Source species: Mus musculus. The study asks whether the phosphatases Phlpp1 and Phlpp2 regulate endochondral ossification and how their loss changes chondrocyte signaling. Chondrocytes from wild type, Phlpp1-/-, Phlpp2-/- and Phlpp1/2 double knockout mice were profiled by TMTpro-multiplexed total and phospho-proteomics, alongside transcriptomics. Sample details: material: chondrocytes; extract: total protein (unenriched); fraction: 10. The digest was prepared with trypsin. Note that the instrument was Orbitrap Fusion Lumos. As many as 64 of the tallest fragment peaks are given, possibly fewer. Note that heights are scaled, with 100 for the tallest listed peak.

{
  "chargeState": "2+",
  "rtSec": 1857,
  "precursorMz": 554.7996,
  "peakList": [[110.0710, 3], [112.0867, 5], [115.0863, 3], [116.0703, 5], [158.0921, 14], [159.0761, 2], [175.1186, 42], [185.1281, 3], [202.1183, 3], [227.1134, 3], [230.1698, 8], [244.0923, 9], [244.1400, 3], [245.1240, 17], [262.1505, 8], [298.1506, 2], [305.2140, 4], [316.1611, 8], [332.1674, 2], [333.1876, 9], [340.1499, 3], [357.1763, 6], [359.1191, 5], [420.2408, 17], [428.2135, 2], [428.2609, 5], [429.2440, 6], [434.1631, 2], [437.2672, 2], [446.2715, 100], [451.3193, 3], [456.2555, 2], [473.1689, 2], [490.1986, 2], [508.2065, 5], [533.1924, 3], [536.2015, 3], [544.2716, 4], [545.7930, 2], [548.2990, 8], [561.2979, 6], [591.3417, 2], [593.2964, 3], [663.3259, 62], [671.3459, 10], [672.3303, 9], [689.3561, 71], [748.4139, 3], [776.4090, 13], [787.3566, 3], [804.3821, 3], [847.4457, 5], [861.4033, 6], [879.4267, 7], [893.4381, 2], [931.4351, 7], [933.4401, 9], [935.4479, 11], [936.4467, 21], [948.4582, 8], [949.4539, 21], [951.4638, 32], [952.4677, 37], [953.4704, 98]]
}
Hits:
1) (+304.21)-DQDLASR [99%]
PTMs: a TMTpro tag on the N-terminus; Explained intensity: 58%; Cleavages seen: 6 of 6; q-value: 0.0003; Observed mass: 1107.585 Da
Peak assignments:
mz,ion
175.1186,y1+
262.1505,y2+
333.1876,y3+
446.2715,y4+
561.2979,y5+
689.3561,y6+
420.2408,b1+
548.2990,b2+
663.3259,b3+
776.4090,b4+
847.4457,b5+
158.0921,y1-NH3+
244.1400,y2-H2O+
245.1240,y2-NH3+
316.1611,y3-NH3+
428.2609,y4-H2O+
429.2440,y4-NH3+
544.2716,y5-NH3+
671.3459,y6-H2O+
672.3303,y6-NH3+
748.4139,a4+
545.7930,p-H2O++
159.0761,internal-AS
185.1281,internal-LA
244.0923,internal-QD
357.1763,internal-QDL
428.2135,internal-QDLA
112.0867,R-NH3 immonium
305.2140,intact tag